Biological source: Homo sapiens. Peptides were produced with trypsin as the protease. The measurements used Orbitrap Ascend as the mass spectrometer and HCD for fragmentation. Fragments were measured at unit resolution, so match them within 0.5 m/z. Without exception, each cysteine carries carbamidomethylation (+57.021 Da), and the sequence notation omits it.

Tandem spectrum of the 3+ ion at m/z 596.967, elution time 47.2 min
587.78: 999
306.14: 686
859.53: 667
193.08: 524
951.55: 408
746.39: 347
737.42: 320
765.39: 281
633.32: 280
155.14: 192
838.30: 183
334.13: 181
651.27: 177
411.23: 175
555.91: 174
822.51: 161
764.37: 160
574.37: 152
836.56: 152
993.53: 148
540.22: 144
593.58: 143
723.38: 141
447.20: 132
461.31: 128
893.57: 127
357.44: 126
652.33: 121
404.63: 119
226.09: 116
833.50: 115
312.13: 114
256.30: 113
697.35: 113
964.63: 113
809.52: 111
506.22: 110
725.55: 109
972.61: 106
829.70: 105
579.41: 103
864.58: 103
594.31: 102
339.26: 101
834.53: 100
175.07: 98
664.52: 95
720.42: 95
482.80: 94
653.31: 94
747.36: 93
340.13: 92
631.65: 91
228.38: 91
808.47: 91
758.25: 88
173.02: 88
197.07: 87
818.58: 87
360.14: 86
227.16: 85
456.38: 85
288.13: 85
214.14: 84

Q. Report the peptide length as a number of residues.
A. The peptide is 14 residues long.

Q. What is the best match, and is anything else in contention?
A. LCR(+10)PCQAAVEYYIK(+8) [99%]

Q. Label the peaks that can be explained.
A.
y1: 155.14
y7++: 447.20
y8++: 482.80
y4: 594.31
b5: 697.35
y5: 723.38
y6: 822.51
y7: 893.57
y8: 964.63

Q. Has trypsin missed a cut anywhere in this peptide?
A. Zero missed sites.

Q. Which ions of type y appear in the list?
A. y1, y4, y5, y6, y7 and y8.

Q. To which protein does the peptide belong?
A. Transmembrane protein 201 (TMEM201, Q5SNT2), residues 163 to 176.